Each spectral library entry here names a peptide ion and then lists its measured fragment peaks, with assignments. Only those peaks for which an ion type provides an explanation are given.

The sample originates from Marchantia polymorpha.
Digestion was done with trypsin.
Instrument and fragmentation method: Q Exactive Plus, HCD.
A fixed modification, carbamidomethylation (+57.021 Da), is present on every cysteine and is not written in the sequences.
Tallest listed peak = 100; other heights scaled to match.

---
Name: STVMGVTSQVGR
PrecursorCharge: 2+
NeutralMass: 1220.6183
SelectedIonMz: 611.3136
Mz: [104.053, 161.092, 171.076, 175.118, 189.068, 189.086, 201.123, 203.121, 231.116, 232.140, 270.144, 288.158, 331.209, 458.207, 459.265, 546.299, 647.346, 746.414, 803.435, 934.475, 1033.544]
y: [5, 7, 13, 5, 5, 17, 4, 8, 6, 8, 58, 17, 4, 5, 4, 16, 56, 17, 100, 65, 10]
ion: ["immonium M", "a(2)", "b(2)-H2O", "y(1)", "internal MG", "b(2)", "internal TV", "internal VM-CO", "internal VM", "y(2)", "b(3)-H2O", "b(3)", "y(3)", "b(5)-H2O", "y(4)", "y(5)", "y(6)", "y(7)", "y(8)", "y(9)", "y(10)"]
Posterior probability: 99%

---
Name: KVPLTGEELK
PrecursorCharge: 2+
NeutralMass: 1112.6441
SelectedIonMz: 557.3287
Mz: [101.108, 129.102, 130.086, 147.112, 211.143, 228.170, 260.195, 434.737, 443.746, 518.281, 627.297, 676.351, 789.434, 868.478, 886.484]
y: [4, 100, 3, 7, 7, 11, 5, 5, 36, 3, 5, 14, 7, 3, 76]
ion: ["a(1)", "y(1)-H2O", "y(1)-NH3", "y(1)", "b(2)-NH3", "b(2)", "y(2)", "y(8)-H2O²⁺", "y(8)²⁺", "y(4)", "internal PLTGEE", "y(6)", "y(7)", "y(8)-H2O", "y(8)"]
Posterior probability: 99%